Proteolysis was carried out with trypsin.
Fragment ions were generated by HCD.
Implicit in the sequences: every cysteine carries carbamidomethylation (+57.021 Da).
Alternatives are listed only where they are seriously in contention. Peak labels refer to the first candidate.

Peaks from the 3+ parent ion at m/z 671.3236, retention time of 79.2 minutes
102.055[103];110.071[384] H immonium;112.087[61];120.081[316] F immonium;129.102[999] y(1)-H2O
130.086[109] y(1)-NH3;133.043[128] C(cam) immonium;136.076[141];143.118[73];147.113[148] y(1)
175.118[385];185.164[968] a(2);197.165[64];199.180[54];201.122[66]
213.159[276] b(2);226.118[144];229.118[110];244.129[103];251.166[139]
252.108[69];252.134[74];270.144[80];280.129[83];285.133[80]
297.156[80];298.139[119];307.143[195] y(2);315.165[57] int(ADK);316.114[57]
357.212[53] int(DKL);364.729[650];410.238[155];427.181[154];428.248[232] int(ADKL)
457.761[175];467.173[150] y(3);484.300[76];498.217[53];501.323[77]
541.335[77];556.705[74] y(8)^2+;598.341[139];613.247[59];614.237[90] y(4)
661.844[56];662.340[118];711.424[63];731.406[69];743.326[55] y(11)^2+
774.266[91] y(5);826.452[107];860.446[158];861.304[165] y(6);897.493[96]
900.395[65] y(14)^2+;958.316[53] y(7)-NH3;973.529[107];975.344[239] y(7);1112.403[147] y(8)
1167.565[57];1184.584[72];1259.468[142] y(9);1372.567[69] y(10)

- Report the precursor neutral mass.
  From (m/z − 1.00728) × 3 we get 2010.949 Da.

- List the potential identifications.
  LVADKLIFHNSCFCCK 99%

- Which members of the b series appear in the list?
  b2.

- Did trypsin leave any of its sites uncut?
  1 left uncut: after K5.

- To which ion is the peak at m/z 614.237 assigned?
  The ion y(4) accounts for m/z 614.237: the last 4 residues (FCCK), charge 1+.